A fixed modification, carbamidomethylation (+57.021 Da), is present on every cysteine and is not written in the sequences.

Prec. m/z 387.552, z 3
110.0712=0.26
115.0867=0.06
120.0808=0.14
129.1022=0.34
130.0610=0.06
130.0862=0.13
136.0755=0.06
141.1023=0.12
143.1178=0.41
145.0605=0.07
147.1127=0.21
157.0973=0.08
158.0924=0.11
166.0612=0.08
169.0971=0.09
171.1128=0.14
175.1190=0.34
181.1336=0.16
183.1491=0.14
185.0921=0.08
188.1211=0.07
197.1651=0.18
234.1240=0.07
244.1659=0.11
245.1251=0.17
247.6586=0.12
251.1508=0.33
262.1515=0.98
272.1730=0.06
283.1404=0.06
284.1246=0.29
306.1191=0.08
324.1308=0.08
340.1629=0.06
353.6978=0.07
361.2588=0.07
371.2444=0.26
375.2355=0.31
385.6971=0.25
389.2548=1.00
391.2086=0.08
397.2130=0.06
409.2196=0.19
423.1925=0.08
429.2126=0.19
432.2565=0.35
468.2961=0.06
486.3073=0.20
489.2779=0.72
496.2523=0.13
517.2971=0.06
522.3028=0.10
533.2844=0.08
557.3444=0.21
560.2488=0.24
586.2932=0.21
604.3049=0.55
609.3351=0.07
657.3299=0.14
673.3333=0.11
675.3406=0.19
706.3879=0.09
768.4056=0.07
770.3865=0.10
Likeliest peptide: KFIPADGGISR - 99%
Mods: none | Formula: C52H85N15O15 | Calculated monoisotopic mass: 1159.6350 Da | Neutral mass: 1159.634 Da | Stretches of unproven order: K1-I3
Assignments: y1 +R 175.1190, y2 +S 262.1515, y3 +I 375.2355, y3++ 188.1211, y4 +G 432.2565, y5 +G 489.2779, y6 +D 604.3049, y7 +A 675.3406, b3 +KFI 389.2548, b4 +P 486.3073, b5 +A 557.3444, y1-NH3 158.0924, y2-NH3 245.1251, y6-H2O 586.2932, y7-H2O 657.3299, b3-H2O 371.2444, b4-H2O 468.2961, b8-H2O 768.4056, a3 361.2588, internal PA-CO 141.1023, internal GI-CO 143.1178, internal PA 169.0971, internal GI 171.1128, internal PAD 284.1246, imm(F) 120.0808
Further peaks fit a co-eluting peptide: IHTGIAVSPIHM[+15.9949]EK, 4+, precursor 387.96. Ions: y1 147.1127, b2 251.1508, b4 409.2196, y3 423.1925, b5 522.3028, y4 560.2488, y5 673.3333, y6 770.3865

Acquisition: The protease used was trypsin. Setup: Orbitrap Exploris 480, HCD.